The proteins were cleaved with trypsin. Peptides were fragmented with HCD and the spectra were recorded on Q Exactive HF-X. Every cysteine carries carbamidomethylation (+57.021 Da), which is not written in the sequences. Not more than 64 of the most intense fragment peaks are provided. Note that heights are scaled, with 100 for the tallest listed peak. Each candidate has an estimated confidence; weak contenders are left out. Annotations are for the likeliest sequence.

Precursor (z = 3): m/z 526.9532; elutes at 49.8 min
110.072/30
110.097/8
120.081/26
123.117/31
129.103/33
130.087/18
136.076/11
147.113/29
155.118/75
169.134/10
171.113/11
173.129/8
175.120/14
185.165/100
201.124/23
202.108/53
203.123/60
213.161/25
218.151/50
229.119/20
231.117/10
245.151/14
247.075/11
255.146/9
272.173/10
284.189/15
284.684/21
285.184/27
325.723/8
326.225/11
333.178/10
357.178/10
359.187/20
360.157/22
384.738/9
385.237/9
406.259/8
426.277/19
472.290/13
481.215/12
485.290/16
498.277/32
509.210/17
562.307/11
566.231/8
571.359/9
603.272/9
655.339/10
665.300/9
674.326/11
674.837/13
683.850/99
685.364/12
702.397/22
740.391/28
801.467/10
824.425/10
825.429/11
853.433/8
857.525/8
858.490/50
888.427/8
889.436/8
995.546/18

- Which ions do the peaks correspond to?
  110.07 = immonium H, 175.12 = y1, 185.17 = a2, 213.16 = b2, 255.15 = y2-NH3, 272.17 = y2, 357.18 = internal-LGGE, 472.29 = y4, 498.28 = y9^2, 562.31 = y11^2, 571.36 = y5, 655.34 = y13^2, 683.85 = y14^2, 702.40 = y6, 740.39 = y15^2, 801.47 = y7, 858.49 = y8, 995.55 = y9

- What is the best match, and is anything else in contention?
  VLGGEGAHGVMVLSPR, probability 0.99